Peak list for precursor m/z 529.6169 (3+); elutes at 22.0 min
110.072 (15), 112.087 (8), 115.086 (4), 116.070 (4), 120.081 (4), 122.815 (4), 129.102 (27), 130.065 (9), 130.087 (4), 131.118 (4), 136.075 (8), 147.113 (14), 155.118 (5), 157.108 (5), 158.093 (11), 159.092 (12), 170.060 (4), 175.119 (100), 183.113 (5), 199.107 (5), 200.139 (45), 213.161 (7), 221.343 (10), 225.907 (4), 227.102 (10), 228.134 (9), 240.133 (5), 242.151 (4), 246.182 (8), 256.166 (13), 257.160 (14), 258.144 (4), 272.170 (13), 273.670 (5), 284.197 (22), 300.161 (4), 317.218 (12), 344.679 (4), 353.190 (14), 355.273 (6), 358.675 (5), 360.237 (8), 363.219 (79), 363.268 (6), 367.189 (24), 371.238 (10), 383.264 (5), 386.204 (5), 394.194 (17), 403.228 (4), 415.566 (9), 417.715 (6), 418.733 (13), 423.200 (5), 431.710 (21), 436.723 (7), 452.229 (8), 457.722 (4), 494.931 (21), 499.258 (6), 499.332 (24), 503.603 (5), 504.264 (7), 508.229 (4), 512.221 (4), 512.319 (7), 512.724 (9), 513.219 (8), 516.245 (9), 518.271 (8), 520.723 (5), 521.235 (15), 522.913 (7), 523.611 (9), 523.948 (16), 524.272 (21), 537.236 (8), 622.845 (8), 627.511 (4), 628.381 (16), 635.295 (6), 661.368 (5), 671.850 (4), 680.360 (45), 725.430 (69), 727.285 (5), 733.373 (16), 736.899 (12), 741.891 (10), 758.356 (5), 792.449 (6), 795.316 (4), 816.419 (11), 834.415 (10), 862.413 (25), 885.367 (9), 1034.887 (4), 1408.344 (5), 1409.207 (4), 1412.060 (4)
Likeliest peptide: NLDRPHEPEKVPR
Confidence: confident, 99%
Mods: none | Molecular formula: C68H111N23O21 | Calculated monoisotopic mass: 1585.8325 Da | Share of listed intensity explained: 56% | Bond coverage: 11 of 12 | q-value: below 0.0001 | Protein match: Actin-binding protein WASF1 (WASF1, Q92558) | Residues: 183-195 | Neutral mass: 1585.829 Da | Residues the ladder does not order: P5-H6
Fragment assignments: immonium H at 110.072, immonium R-NH3 at 112.087, y_1-H2O at 157.108, y_1-NH3 at 158.093, y_1 at 175.119, int EP-CO at 199.107, a_2 at 200.139, int EP at 227.102, b_2 at 228.134, int EK-H2O at 240.133, int EK at 258.144, y_2 at 272.170, b_6-NH3++ at 358.675, y_6++ at 363.219, b_6++ at 367.189, y_3 at 371.238, y_10+++ at 415.566, y_7-H2O++ at 418.733, b_7-NH3++ at 423.200, b_7++ at 431.710, b_4 at 499.258, y_4 at 499.332, precursor-H2O+++ at 523.611, precursor-NH3+++ at 523.948, y_10++ at 622.845, y_5 at 628.381, y_11-NH3++ at 671.850, y_11++ at 680.360, y_6 at 725.430, b_6 at 733.373, y_12++ at 736.899, a_7 at 834.415, b_7 at 862.413

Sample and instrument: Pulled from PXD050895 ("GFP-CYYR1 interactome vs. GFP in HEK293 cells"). This one is from Homo sapiens. Conditions of this sample: strain: HEK293; material: cell lysate; extract: GFP-Trap affinity pull-down. For digestion, trypsin was used. Run on Q Exactive HF-X, fragmented with HCD.